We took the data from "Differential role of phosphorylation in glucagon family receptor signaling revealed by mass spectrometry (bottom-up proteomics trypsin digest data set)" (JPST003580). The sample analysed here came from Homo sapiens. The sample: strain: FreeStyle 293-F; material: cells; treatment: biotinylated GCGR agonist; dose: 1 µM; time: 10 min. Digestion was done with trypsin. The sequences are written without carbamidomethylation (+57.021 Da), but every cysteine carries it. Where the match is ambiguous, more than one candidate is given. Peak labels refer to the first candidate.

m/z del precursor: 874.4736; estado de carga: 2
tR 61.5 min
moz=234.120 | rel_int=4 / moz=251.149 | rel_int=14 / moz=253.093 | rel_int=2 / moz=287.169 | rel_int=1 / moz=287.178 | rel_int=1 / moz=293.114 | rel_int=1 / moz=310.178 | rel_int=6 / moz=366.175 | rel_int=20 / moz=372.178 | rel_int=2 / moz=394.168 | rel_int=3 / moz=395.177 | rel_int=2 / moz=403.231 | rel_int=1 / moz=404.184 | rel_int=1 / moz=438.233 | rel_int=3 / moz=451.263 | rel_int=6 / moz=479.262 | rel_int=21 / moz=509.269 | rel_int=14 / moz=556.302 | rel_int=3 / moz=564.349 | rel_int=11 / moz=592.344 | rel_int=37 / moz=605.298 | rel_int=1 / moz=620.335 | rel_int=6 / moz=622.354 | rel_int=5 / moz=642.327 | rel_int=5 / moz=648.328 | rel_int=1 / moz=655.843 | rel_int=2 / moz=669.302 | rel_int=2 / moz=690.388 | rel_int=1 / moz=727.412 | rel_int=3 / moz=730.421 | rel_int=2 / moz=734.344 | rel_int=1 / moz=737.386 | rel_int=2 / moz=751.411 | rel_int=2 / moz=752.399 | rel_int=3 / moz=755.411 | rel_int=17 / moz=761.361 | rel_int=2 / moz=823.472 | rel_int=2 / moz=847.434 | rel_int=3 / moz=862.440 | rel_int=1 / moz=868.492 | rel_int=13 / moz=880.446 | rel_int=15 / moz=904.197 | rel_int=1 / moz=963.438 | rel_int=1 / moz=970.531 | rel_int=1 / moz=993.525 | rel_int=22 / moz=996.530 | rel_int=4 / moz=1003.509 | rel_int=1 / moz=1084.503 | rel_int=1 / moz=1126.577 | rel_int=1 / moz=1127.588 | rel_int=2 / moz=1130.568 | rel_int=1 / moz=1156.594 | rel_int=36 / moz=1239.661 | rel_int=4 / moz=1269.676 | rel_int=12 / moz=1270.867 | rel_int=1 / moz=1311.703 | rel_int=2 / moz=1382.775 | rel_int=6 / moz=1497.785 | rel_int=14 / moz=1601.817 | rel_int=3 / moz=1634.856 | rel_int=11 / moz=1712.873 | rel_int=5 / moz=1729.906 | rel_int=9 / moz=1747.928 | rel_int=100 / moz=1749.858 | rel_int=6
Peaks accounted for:
y2 +YK: 310.178
y3 +Q: 438.233
y4 +A: 509.269
y5 +I: 622.354
y6 +E: 751.411
y7 +E: 880.446
y8 +I: 993.525
y9 +Y: 1156.594
y10 +L: 1269.676
y11 +L: 1382.775
y12 +D: 1497.785
y13 +H: 1634.856
b2 +LH: 251.149
b3 +D: 366.175
b4 +L: 479.262
b5 +L: 592.344
b6 +Y: 755.411
b7 +I: 868.492
b9 +EE: 1126.577
b10 +I: 1239.661
b10(2+): 620.335
b11(2+) +A: 655.843
b13 +QY: 1601.817
y7-H2O: 862.440
b6-H2O: 737.386
a4: 451.263
a5: 564.349
a6: 727.412
precursor: 1747.928
int(HD): 253.093
int(IEE): 372.178
Top hit: LHDLLYIEEIAQYK, very strong
Mods: none; Elemental formula: C82H126N18O24; Intensity explained: 84%; Bond coverage: 13 of 13; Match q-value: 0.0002; From protein: Probable helicase with zinc finger domain (HELZ, P42694); Neutral mass: 1746.933 Da